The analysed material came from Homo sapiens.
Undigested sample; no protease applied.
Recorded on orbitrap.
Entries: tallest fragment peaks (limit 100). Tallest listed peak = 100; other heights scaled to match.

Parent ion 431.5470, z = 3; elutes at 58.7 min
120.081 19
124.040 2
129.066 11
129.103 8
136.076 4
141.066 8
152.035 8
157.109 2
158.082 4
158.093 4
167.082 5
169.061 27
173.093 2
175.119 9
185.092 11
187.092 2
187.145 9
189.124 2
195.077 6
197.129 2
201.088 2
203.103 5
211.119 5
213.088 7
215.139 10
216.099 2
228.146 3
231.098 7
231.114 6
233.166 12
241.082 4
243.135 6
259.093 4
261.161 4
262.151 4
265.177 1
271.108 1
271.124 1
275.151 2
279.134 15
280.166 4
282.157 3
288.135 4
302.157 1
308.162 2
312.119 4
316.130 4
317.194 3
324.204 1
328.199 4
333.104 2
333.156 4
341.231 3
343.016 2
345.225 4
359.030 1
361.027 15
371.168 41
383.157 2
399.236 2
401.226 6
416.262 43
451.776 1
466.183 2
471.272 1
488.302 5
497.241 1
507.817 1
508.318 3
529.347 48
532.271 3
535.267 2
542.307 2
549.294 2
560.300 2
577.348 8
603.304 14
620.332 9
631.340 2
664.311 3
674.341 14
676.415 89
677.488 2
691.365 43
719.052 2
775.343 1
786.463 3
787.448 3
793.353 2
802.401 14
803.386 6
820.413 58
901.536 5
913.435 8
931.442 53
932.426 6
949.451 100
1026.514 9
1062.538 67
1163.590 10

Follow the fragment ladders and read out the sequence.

The 3+ precursor at m/z 431.5470 corresponds to a neutral mass of 1291.619 Da.

The y ions, taken from the C-terminus, build up from water plus a proton (19.018):
y1 175.119: +156.101 = R
y2 262.151: +87.032 = S
y4 549.294: +287.143 = a gap that may be M + R, or T + W (this step gives no order)
y5 620.332: +71.038 = A
y6 691.365: +71.033 = A
y7 820.413: +129.048 = E
y8 949.451: +129.038 = E
y9 1062.538: +113.087 = L/I
y10 1163.590: +101.052 = T
Step from the last y ion to MH+: 129.04 = E

Sequence with mass gaps: ETLEEAA[287.143 Da]SR. Leu and Ile weigh the same, so both are written L.

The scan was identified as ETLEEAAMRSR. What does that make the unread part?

MR weighs 287.142, for the gap of 287.143.
Its calculated mass is 1291.619 Da, and the precursor gives 1291.619.

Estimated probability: 0.99
Annotated peaks:
m/z 157.109: y1-H2O
m/z 158.093: y1-NH3
m/z 173.093: internal-EA-CO
m/z 175.119: y1
m/z 187.145: internal-TL-CO
m/z 197.129: internal-TL-H2O
m/z 201.088: internal-EA
m/z 203.103: a2
m/z 213.088: b2-H2O
m/z 215.139: internal-TL
m/z 231.098: b2
m/z 241.082: internal-EE-H2O
m/z 243.135: internal-LE
m/z 259.093: internal-EE
m/z 262.151: y2
m/z 275.151: y4^2
m/z 302.157: y5-NH3^2
m/z 401.226: y3-NH3
m/z 532.271: y4-NH3
m/z 549.294: y4
m/z 603.304: y5-NH3
m/z 620.332: y5
m/z 674.341: y6-NH3
m/z 691.365: y6
m/z 802.401: y7-H2O
m/z 803.386: y7-NH3
m/z 820.413: y7
m/z 931.442: y8-H2O
m/z 932.426: y8-NH3
m/z 949.451: y8
m/z 1062.538: y9
m/z 1163.590: y10